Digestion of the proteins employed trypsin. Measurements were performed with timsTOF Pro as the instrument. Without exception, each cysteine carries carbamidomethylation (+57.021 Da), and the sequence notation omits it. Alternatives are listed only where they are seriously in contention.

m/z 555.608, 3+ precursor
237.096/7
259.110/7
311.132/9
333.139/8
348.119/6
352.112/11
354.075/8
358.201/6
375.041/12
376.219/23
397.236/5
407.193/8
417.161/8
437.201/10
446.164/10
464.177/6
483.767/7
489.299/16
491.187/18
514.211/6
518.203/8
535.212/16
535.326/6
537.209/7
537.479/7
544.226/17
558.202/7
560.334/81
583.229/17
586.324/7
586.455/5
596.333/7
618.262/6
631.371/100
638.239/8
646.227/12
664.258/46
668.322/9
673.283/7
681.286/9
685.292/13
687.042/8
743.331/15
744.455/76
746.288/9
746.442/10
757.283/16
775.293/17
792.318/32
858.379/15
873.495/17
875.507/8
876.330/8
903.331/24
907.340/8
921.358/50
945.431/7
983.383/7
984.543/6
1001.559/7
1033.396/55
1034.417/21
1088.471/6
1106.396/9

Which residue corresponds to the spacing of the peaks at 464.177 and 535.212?
A gap of 71.035 fits alanine (A), residue mass 71.037.

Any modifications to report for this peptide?
Reportable modification: yes; oxidation on M1.

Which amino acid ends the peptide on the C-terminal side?
That is lysine (K).

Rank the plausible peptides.
#1 M[+15.9949]TNTAEQEIAALASAK [0.99]

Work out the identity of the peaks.
y4-H2O at 358.201; y4 at 376.219; b4-H2O at 446.164; b4 at 464.177; y5 at 489.299; b5 at 535.212; y6 at 560.334; y7 at 631.371; b6 at 664.258; y8 at 744.455; b7-NH3 at 775.293; b7 at 792.318; y9 at 873.495; b8-H2O at 903.331; b8 at 921.358; y10-NH3 at 984.543; y10 at 1001.559

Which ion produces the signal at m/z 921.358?
The ion at m/z 921.358 is b8, corresponding to the first 8 residues (MTNTAEQE), charge 1+.

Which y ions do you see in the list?
y4, y5, y6, y7, y8, y9 and y10.

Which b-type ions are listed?
b4, b5, b6, b7 and b8.

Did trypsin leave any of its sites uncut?
No.